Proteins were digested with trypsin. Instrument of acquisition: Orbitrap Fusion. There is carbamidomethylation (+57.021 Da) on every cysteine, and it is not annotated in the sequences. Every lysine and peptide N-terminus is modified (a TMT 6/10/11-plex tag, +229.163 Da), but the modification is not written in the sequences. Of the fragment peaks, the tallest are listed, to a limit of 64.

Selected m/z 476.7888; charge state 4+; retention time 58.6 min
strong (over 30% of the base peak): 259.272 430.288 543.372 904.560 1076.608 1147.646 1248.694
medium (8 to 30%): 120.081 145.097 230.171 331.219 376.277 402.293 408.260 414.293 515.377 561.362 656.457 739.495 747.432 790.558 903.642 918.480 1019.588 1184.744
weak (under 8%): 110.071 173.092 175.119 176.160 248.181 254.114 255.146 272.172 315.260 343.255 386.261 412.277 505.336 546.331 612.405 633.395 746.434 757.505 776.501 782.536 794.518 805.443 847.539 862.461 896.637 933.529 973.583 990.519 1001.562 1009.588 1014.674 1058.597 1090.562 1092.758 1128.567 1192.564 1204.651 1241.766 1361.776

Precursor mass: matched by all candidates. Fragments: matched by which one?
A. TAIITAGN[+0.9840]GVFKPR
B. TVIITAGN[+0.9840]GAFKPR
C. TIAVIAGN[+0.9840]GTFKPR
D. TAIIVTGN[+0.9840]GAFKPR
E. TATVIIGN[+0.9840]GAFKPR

B - TVIITAGN[+0.9840]GAFKPR. The matched b and y ions number 4 for A, 15 for B, 4 for C, 8 for D and 8 for E.

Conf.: secure
Peak annotations:
imm F	120.081
internal TA-CO	145.097
internal TA	173.092
y1+	175.119
intact tag	230.171
y2-NH3+	255.146
y2+	272.172
b1+	331.219
a2+	402.293
b2-H2O+	412.277
b2+	430.288
internal FK	505.336
a3+	515.377
b3+	543.372
y3-NH3+	612.405
internal GAFK	633.395
b4+	656.457
b5-H2O+	739.495
b5+	757.505
y4+	776.501
y5+	847.539
y6+	904.560
y7+	1019.588
y8+	1076.608
y9+	1147.646
y10+	1248.694
y11+	1361.776